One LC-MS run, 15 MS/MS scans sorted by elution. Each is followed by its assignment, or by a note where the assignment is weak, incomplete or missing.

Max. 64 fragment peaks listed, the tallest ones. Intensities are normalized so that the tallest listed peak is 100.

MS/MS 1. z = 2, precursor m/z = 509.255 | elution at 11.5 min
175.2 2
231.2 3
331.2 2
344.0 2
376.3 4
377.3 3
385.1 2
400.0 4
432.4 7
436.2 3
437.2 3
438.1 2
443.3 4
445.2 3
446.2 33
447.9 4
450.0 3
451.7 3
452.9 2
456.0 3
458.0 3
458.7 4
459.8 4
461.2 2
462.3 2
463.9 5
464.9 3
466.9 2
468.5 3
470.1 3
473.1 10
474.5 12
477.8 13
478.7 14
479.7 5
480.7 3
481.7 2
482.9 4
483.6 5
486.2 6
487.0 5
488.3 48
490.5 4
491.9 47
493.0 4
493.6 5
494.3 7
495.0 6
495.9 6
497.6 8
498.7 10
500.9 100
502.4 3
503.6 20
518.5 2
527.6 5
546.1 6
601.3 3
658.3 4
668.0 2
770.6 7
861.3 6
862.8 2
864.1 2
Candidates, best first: not identified

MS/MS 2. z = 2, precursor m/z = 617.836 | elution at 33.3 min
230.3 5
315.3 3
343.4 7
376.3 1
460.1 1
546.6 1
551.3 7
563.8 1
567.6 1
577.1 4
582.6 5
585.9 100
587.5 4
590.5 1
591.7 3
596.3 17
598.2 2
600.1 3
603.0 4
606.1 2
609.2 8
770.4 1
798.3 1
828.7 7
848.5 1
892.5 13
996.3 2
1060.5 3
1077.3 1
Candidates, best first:
1. [TMT6plex]-LPSGTIM[Oxidation]DR | tentative, 45%
Annotation: y8 = 892.5; b1 +[TMT6plex]-L = 343.4; b8 = 1060.5; a1 = 315.3

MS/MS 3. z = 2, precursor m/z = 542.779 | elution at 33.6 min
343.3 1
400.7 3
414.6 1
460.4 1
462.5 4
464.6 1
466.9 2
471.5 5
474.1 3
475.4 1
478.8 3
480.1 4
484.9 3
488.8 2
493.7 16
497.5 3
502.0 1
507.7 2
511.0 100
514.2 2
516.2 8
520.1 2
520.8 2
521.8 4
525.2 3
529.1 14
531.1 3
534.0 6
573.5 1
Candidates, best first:
1. [TMT6plex]-IMMM[Oxidation]GTR | tentative, 60%
2. [TMT6plex]-IMM[Oxidation]MGTR | doubtful, 25%
The peaks do not settle the modification site.
Annotation, taking the likeliest candidate: y4 = 480.1

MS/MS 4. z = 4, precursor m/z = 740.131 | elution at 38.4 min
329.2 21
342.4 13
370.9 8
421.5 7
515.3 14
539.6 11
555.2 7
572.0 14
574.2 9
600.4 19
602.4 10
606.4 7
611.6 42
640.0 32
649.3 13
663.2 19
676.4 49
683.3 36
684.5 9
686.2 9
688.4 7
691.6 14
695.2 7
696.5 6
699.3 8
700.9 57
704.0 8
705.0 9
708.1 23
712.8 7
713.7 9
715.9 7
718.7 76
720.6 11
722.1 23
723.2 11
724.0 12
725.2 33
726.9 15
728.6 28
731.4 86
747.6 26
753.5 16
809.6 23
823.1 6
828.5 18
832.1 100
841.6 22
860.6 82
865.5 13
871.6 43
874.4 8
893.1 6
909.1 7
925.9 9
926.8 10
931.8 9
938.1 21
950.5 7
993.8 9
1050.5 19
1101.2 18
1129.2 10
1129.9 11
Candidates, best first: not identified

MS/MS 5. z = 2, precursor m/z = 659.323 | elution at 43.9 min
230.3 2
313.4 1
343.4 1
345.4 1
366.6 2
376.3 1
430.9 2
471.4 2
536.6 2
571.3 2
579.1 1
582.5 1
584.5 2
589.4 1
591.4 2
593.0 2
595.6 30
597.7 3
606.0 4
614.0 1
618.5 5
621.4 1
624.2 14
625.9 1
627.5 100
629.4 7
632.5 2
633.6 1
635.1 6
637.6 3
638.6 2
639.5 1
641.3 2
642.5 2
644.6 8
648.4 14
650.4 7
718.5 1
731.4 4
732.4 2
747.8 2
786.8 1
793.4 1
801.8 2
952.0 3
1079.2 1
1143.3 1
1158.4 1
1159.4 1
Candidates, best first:
1. [TMT6plex]-DILM[Oxidation]YM[Oxidation]DR | fairly confident, 90%
Cleavages seen: 0 of 7
Annotation: precursor-18^2+ = 650.4

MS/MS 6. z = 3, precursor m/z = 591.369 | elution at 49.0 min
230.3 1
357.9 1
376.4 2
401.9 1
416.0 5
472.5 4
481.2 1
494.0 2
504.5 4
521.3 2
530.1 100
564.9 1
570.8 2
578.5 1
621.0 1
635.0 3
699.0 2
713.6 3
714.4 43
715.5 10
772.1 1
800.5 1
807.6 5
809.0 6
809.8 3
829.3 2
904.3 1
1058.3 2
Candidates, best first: no reliable match

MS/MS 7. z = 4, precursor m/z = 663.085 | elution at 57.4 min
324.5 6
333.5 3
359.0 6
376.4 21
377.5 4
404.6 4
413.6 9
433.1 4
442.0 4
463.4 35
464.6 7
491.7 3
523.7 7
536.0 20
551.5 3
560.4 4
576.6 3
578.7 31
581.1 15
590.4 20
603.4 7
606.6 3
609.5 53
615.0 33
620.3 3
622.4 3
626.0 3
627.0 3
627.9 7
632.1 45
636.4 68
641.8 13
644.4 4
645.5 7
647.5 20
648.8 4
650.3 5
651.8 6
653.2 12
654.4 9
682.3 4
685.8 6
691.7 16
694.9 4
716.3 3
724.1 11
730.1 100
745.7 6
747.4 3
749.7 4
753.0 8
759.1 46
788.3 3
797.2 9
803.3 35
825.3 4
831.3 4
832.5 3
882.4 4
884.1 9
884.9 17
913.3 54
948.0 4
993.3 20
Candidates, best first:
1. [TMT6plex]-SQDPC[Carbamidomethyl]PPSRSEVLSQSSDSK[TMT6plex] | doubtful, 35%
Annotation: y1 +K[TMT6plex] = 376.4; y2 +S = 463.4; y3 +D = 578.7; y9^2+ = 590.4; b16^2+ = 993.3; y4-18 = 647.5; y1 M+1 = 377.5

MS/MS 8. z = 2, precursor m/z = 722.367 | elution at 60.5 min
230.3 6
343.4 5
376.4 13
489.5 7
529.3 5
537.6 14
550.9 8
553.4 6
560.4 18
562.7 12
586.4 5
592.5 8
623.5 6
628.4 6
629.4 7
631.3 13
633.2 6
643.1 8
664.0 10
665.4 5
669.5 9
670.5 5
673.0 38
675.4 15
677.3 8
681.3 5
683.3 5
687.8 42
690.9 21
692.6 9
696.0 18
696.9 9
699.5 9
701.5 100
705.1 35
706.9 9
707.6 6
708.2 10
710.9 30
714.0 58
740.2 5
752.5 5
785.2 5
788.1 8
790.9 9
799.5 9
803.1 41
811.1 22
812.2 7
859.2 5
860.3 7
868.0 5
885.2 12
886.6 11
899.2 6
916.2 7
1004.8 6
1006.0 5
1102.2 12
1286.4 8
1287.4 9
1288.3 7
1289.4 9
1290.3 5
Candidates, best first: none found

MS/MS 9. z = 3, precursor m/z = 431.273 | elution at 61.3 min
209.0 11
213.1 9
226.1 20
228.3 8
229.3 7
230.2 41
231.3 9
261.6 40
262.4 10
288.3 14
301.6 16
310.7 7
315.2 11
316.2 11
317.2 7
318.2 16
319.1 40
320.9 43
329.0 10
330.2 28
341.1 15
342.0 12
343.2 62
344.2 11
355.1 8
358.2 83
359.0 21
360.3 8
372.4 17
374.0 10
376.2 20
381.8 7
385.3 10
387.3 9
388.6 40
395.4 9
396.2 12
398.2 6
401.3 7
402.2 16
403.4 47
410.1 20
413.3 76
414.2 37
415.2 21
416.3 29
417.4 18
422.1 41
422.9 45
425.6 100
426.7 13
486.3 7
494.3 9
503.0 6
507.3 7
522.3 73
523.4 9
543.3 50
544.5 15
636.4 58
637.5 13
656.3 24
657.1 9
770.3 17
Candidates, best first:
1. [TMT6plex]-SLLLNPHLR | leaning, 65%
Annotation: y4 = 522.3; y4^2+ = 261.6; y5 +N = 636.4; y5^2+ = 319.1; b3 +[TMT6plex]-SLL = 543.3; b4 +L = 656.3; b4^2+ = 329.0; b5 +N = 770.3; b7^2+ +PH = 503.0; a2 = 402.2; y5^3+ or y3^2+ = 213.1; y2 or y7^3+ = 288.3; y4 M+1 = 523.4; b3 M+1 = 544.5; y5 M+1 = 637.5; b4 M+1 = 657.1

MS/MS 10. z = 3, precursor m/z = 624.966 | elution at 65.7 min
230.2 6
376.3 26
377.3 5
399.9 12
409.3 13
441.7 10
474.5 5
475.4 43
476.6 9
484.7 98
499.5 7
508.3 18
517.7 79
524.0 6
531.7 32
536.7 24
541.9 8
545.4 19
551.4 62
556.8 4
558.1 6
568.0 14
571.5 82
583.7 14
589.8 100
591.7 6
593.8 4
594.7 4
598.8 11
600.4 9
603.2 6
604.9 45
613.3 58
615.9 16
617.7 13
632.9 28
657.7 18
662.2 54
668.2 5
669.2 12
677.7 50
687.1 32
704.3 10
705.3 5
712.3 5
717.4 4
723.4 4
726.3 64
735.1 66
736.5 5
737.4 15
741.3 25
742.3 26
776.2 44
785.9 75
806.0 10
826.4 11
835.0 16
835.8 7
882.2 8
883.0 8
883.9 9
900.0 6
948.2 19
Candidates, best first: unknown

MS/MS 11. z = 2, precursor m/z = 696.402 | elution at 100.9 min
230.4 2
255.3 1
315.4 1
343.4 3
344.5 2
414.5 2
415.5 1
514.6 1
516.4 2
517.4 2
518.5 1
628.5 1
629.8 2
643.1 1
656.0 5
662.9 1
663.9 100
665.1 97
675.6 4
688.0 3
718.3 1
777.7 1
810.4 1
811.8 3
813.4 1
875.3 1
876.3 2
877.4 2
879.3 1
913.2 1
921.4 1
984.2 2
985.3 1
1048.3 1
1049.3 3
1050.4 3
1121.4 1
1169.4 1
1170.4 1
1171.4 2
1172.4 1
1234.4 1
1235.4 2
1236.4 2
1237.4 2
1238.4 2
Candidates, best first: unassigned

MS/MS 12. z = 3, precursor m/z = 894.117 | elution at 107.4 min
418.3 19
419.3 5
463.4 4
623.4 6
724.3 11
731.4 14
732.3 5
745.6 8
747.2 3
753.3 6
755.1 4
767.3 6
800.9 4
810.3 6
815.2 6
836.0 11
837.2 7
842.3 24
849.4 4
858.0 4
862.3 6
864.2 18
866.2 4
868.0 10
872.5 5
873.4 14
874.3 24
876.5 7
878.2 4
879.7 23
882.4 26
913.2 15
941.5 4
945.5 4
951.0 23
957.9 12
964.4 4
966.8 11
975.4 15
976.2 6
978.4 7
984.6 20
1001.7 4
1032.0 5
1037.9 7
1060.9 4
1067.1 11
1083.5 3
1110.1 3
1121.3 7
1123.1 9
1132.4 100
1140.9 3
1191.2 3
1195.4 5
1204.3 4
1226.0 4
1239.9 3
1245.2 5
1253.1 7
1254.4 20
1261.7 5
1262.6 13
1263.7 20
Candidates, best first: unidentified

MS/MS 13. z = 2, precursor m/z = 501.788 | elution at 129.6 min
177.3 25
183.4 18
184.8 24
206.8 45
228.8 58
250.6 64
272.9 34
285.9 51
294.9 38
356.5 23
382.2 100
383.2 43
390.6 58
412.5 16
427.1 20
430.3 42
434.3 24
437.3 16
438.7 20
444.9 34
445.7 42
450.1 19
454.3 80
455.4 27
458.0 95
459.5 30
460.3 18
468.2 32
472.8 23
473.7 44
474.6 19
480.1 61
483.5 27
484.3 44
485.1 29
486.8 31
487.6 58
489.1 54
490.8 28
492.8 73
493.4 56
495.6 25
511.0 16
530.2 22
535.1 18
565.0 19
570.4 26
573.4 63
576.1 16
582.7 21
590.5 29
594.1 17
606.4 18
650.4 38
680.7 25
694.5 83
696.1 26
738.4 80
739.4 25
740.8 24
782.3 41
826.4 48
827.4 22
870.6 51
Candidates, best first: no reliable match

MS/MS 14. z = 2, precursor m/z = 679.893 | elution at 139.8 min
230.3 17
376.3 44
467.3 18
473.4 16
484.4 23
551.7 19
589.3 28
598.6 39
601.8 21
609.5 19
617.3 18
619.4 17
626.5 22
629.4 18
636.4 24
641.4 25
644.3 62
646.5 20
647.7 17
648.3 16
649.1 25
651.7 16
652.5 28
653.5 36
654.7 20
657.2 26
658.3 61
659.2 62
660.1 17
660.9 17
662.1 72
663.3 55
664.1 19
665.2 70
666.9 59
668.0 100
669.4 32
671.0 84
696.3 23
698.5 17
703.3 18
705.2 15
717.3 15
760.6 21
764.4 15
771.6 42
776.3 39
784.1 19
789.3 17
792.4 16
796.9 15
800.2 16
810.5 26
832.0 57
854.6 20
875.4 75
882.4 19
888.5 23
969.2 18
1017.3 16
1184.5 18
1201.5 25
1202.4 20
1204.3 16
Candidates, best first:
1. [TMT6plex]-C[Carbamidomethyl]SWLVPLVR | leaning, 75%
Annotation: y4 = 484.4; y6 +LV = 696.3; y7 +W = 882.4; b4 = 776.3; b5 +V = 875.4; b8 +PLV = 1184.5; y4-17 = 467.3; precursor-18^2+ = 671.0

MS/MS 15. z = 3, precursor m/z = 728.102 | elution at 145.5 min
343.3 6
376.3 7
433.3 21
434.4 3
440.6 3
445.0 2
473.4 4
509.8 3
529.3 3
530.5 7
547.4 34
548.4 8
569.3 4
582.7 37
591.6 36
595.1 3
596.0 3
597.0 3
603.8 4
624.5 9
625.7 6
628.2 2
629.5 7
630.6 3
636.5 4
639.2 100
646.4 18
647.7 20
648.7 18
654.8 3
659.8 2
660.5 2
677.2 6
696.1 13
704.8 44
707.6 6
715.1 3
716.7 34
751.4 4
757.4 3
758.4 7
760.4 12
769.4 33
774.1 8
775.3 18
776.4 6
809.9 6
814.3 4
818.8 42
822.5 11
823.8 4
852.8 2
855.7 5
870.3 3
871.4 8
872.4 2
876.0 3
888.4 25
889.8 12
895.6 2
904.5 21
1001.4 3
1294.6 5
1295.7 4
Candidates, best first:
1. [TMT6plex]-LLLSIPHSDLLDYPK[TMT6plex] | tentative, 50%
Annotation: y2 +PK[TMT6plex] = 473.4; y3 +Y = 636.5; b1 +[TMT6plex]-L = 343.3; b3 +LL = 569.3; b5 +SI = 769.4; b11^2+ = 716.7; b12^2+ +D = 774.1; b14^2+ +YP = 904.5

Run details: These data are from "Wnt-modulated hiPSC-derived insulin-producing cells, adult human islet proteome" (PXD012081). Biological source: Homo sapiens. Cells and islets lysed, FASP digestion, TMT 11-plex labelling, offline basic pH reversed-phase fractionation into 12 fractions; nanoLC (Accucore C18, 2.5 h gradient) on Orbitrap Fusion with multi-notch SPS-MS3 quantification. Digestion was done with trypsin. Note that the data were acquired on Orbitrap Fusion with CID fragmentation. Expect fragment mass errors of up to 0.5 m/z.